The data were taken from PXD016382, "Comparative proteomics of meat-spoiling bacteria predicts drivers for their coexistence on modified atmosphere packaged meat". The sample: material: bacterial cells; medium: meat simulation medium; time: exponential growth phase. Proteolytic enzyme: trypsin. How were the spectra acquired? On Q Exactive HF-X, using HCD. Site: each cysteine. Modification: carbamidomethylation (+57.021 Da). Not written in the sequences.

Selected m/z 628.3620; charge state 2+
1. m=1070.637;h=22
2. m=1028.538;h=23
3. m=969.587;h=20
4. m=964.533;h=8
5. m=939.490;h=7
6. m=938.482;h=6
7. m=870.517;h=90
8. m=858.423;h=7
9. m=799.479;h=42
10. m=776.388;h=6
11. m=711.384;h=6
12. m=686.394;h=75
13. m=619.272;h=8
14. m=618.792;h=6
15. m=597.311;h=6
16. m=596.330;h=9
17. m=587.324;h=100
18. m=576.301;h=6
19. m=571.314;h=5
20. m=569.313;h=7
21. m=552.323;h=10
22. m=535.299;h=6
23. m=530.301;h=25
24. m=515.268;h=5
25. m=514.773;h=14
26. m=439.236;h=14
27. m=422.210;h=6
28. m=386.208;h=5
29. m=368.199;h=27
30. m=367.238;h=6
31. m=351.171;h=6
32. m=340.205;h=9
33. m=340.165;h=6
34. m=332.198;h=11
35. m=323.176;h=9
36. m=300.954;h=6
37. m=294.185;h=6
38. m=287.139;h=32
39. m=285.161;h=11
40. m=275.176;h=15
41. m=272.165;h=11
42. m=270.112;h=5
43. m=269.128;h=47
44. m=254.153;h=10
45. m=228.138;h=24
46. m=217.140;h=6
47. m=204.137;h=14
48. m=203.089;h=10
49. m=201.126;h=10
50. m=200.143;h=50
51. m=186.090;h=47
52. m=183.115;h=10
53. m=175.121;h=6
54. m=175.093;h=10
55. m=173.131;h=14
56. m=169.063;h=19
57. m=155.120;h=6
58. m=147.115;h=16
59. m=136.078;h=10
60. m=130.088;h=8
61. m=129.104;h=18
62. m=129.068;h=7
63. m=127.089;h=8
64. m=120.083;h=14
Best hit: GQTVAIVGPTGAGK
Estimated probability: 0.99
Runners-up: none close
Mods: none
Chemical formula: C54H94N16O18
Bonds covered: 11 of 13
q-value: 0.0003
Precursor neutral mass: 1254.709 Da
Stretches of unproven order: G1-Q2, P9-T10
What each peak is:
129.068 int GA
129.104 y(1)-H2O
130.088 y(1)-NH3
147.115 y(1)
169.063 b(2)-NH3
173.131 int TV-CO
183.115 int TV-H2O
186.090 b(2)
201.126 int TV
204.137 y(2)
254.153 int VGP
269.128 b(3)-H2O
270.112 b(3)-NH3
272.165 int TVA
275.176 y(3)
285.161 y(7)-H2O^2
287.139 b(3)
332.198 y(4)
367.238 int IVGP
368.199 b(4)-H2O
386.208 b(4)
439.236 b(5)-H2O
530.301 y(6)
552.323 b(6)-H2O
569.313 y(7)-H2O
587.324 y(7)
686.394 y(8)
799.479 y(9)
870.517 y(10)
964.533 b(11)-NH3
969.587 y(11)
1070.637 y(12)